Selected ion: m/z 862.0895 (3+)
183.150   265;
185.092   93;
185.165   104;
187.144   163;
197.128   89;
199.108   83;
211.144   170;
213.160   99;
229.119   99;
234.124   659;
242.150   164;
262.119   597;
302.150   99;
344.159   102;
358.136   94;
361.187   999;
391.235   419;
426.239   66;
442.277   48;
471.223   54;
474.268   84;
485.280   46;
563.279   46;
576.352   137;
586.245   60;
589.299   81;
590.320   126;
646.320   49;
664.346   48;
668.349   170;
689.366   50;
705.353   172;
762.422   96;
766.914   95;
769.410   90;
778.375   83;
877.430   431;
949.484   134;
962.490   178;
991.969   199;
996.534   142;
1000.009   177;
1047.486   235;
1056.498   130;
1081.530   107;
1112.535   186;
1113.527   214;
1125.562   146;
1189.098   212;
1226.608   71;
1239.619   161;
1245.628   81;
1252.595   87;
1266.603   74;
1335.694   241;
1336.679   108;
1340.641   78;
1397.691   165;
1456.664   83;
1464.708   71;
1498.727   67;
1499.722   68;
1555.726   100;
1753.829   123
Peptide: NFVIQGGDPTGTGTGGESFWGKPFK
Probability correct: 99%
Calculated monoisotopic mass: 2583.2394 Da
Precursor mass error: +2.8 ppm
Matched intensity: 60%
Bond coverage: 15 of 24
Species: Mus musculus
Order not fixed by the main ion series: N1-F2, G6-D8, P9-T10, S18-F19, G21-K22, P23-K25
Ion assignments: b3 at 361.187; a2 at 234.124; b2 at 262.119; y17^2 at 877.430; y3 at 391.235; y21-NH3^2 at 1047.486; y20^2 at 991.969; y22^2 at 1112.535; y13 at 1397.691; int(IQ) at 242.150; y11 at 1239.619; y9 at 1125.562; y8 at 996.534; y5 at 576.352; y17 at 1753.829; int(VI-CO) at 185.165; b3-NH3 at 344.159; y15 at 1555.726; int(VI) at 213.160; y6 at 762.422; int(QGGD) at 358.136; b4 at 474.268; y15^2 at 778.375; int(PT) at 199.108; y12 at 1340.641; y24-H2O^2 at 1226.608; y14 13C at 1499.722; y14 at 1498.727; y9^2 at 563.279

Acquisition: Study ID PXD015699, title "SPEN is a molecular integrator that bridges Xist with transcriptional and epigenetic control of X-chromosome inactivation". Species of origin: Mus musculus. Experimental condition: material: nuclear extract; extract: GFP-trap immunoprecipitate. Proteins were cut into peptides with trypsin. The instrument in this experiment was Q Exactive HF-X; ions were fragmented by HCD.